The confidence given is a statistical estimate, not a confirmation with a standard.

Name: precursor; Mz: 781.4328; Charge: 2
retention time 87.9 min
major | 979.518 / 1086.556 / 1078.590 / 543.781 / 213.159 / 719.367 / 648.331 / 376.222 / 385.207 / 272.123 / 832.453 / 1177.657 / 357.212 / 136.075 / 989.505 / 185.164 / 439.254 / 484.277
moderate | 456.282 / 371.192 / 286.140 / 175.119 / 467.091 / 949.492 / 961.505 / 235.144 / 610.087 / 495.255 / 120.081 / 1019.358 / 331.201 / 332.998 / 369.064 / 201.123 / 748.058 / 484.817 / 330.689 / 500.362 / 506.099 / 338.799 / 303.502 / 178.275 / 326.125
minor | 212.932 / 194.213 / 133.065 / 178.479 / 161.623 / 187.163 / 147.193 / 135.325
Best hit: VGDIVVFLAGTEVSR
P(correct): 99%
Next best: -
Modified residues: none | Explained intensity: 58% | Cleavages seen: 8 of 14 | Protein: serine-type D-Ala-D-Ala carboxypeptidase (THSYN_23290, A0A2K8UEQ8) | Protein positions: 391-405 | Taxon: Candidatus Thiodictyon | Precursor neutral mass: 1560.851 Da | Order taken from the database: V1-D3, G10-S14
Fragment ions: 120.081 = imm F; 175.119 = y1; 185.164 = IV-CO internal; 213.159 = IV internal; 272.123 = b3; 286.140 = GDI internal; 357.212 = a4; 385.207 = b4; 456.282 = a5; 484.277 = b5; 648.331 = y6; 719.367 = y7; 832.453 = y8; 961.505 = y9-H2O; 979.518 = y9; 1078.590 = y10; 1177.657 = y11

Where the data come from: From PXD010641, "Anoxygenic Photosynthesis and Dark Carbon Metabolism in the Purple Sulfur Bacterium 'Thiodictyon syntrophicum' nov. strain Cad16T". Taxonomy: Candidatus Thiodictyon syntrophicum str. Cad16. Cell pellets lysed in sodium deoxycholate, sonicated, digested with iST kit; nanoLC C18 column, Q Exactive DDA, label-free quantification with MaxQuant. The sample: strain: Cad16T; genome: GCA_002813775.1; material: cells from in situ dialysis bag culture; medium: autotrophic Pfennig's medium II; setting: Lake Cadagno chemocline, in situ. The enzyme used for digestion was trypsin. Acquisition: HCD on Q Exactive.